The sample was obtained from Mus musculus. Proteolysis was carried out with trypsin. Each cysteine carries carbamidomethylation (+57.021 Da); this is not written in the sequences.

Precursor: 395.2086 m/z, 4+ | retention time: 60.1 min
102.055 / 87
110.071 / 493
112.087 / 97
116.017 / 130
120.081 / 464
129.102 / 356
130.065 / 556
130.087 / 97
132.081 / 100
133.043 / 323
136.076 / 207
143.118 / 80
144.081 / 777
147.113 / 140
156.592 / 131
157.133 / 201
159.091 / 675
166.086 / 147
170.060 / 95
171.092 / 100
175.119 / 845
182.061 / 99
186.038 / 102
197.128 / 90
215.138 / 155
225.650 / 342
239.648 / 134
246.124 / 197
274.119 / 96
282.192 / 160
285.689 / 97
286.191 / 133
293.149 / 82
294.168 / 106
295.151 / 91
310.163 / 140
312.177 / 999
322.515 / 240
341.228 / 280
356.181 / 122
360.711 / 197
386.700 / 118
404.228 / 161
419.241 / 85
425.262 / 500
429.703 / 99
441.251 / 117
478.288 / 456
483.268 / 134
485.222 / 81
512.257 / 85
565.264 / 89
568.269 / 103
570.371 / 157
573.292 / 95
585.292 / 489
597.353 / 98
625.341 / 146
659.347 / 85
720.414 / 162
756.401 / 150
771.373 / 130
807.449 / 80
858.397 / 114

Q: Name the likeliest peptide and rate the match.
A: ALRHLESWCIHR - confident, 99%

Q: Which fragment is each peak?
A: Imm-E at 102.055, Imm-H at 110.071, Imm-R-NH3 at 112.087, Imm-C(cam) at 133.043, y2++ at 156.592, a2 at 157.133, Imm-W at 159.091, y1 at 175.119, b4++ at 239.648, internal SW-CO at 246.124, internal SW at 274.119, y4++ at 293.149, y2-H2O at 294.168, y2-NH3 at 295.151, y2 at 312.177, b3 at 341.228, b6++ at 360.711, b7++ at 404.228, y3 at 425.262, y6++ at 429.703, b4 at 478.288, y7-H2O++ at 485.222, y4-NH3 at 568.269, y4 at 585.292, b6 at 720.414, y5 at 771.373, b7 at 807.449, y6 at 858.397